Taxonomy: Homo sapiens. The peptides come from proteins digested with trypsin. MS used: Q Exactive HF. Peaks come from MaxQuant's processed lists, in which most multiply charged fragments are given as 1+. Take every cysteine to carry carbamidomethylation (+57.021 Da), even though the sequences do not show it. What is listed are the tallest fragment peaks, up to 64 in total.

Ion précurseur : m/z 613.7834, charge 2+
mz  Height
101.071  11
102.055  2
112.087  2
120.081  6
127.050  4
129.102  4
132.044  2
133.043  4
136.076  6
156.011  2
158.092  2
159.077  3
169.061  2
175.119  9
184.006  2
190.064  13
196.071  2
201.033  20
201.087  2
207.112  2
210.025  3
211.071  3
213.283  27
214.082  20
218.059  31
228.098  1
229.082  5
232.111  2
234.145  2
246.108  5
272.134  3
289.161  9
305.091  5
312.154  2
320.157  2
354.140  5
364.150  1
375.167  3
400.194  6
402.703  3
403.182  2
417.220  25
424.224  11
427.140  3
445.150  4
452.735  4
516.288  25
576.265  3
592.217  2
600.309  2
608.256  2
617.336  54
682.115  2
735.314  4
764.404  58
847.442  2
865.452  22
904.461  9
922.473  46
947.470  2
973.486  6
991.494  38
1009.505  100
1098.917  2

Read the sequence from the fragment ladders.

Precursor (2+) at m/z 613.7834: neutral mass 1225.552 Da.

Starting from water plus a proton (19.018), the y series reads from the C-terminus:
y1 175.119: +156.101 = R
y2 289.161: +114.042 = N
y3 417.220: +128.059 = Q
y4 516.288: +99.068 = V
y5 617.336: +101.048 = T
y6 764.404: +147.068 = F
y7 865.452: +101.048 = T
y8 922.473: +57.021 = G
y9 1009.505: +87.032 = S
The whole peptide (MH+) lies 217.05 above the last y ion, matching a gap that fits C(+57.02) + G (order open)

b series (read from the N-terminus; start 1.007, a proton):
b2 218.059: +217.052 = a gap that fits C(+57.02) + G (order open)
b3 305.091: +87.032 = S

Partial sequence: [gap 217.052]SGTFTVQNR.

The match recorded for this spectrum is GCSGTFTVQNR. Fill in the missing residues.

- GC[+57.0215]: calculated 217.052, observed 217.052
The peptide's calculated mass is 1225.551 Da.

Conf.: very strong
Ion assignments: y9 1009.505; y6 764.404; y5 617.336; y8 922.473; y9-H2O 991.494; b2 218.059; y4 516.288; y3 417.220; y7 865.452; a2 190.064; immonium Q 101.071; y7-H2O++ 424.224; y2 289.161; y8-H2O 904.461; y1 175.119; y3-NH3 400.194; immonium F 120.081; SGT internal 246.108; b3 305.091; y8-H2O++ 452.735; b5-H2O 445.150; immonium C(cam) 133.043; y10-H2O++ 576.265; GT internal 159.077; y2-NH3 272.134; y5-NH3 600.309; b6-H2O 592.217; immonium R-NH3 112.087; y1-NH3 158.092; y7-H2O 847.442; SGT-H2O internal 228.098